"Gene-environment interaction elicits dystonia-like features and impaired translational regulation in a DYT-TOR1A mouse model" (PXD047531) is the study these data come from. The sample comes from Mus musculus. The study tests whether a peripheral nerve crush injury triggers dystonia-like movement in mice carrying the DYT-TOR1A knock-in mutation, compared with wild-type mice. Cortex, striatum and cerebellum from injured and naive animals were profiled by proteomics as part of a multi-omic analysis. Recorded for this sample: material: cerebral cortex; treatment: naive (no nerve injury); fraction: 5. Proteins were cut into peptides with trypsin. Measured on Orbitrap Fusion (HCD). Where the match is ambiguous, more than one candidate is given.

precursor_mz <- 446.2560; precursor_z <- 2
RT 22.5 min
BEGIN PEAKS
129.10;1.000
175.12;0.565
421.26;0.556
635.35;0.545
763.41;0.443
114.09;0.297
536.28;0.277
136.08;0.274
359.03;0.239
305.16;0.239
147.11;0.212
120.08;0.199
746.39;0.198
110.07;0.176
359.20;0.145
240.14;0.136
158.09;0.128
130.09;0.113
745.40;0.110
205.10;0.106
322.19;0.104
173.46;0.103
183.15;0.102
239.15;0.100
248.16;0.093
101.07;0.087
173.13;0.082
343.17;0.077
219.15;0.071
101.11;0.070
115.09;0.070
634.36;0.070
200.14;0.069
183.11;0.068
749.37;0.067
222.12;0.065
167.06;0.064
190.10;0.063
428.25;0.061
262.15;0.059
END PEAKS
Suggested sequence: KQVDVFR (almost certain)
PTMs: none | Molecular formula: C40H66N12O11 | Calculated monoisotopic mass: 890.4974 Da | Precursor mass error: +0.1 ppm | Bond coverage: 6 of 6
Peak labels:
BEGIN PEAKS
129.10;1.000 <unassigned>
175.12;0.565 <y1>
421.26;0.556 <y3>
635.35;0.545 <y5>
763.41;0.443 <y6>
114.09;0.297 <unassigned>
536.28;0.277 <y4>
136.08;0.274 <unassigned>
359.03;0.239 <unassigned>
305.16;0.239 <y2-NH3>
147.11;0.212 <unassigned>
120.08;0.199 <Imm-F>
746.39;0.198 <y6-NH3>
110.07;0.176 <unassigned>
359.20;0.145 <b6++>
240.14;0.136 <b2-NH3>
158.09;0.128 <y1-NH3>
130.09;0.113 <unassigned>
745.40;0.110 <y6-H2O>
205.10;0.106 <unassigned>
322.19;0.104 <y2>
173.46;0.103 <unassigned>
183.15;0.102 <unassigned>
239.15;0.100 <b2-H2O>
248.16;0.093 <unassigned>
101.07;0.087 <Imm-Q>
173.13;0.082 <unassigned>
343.17;0.077 <unassigned>
219.15;0.071 <unassigned>
101.11;0.070 <a1>
115.09;0.070 <unassigned>
634.36;0.070 <unassigned>
200.14;0.069 <unassigned>
183.11;0.068 <unassigned>
749.37;0.067 <unassigned>
222.12;0.065 <unassigned>
167.06;0.064 <unassigned>
190.10;0.063 <unassigned>
428.25;0.061 <unassigned>
262.15;0.059 <unassigned>
END PEAKS